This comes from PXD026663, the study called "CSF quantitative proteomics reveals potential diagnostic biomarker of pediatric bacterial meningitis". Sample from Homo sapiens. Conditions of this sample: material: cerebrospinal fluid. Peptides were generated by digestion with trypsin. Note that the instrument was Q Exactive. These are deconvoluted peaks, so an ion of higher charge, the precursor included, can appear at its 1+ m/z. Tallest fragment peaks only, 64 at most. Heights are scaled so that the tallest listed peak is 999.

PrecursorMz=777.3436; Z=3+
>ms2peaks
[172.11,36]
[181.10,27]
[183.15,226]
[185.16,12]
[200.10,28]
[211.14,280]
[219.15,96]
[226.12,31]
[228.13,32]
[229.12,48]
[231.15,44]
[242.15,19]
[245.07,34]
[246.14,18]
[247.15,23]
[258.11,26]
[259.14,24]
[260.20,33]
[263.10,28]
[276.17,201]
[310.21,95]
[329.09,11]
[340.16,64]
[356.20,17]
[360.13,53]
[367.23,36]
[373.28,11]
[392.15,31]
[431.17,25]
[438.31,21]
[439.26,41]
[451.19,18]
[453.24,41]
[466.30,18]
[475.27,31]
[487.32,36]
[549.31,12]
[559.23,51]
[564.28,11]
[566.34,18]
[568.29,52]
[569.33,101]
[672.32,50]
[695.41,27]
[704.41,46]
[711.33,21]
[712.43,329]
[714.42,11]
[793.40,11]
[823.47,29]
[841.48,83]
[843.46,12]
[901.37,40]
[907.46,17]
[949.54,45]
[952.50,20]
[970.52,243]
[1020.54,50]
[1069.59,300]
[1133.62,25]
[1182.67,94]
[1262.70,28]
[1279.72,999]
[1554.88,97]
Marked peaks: 360.13 b3, 559.23 b5, 672.32 b6, 229.12 y2-17, 172.11 a2, 228.13 y2-18, 200.10 b2, 431.17 b4, 246.14 y2
Ranked matches:
  [Carbamidomethyl]-AAC[Carbamidomethyl]AQLNDFLQEYGTQGC[Carbamidomethyl]QV: 0.40
Measured neutral mass: 2329.009 Da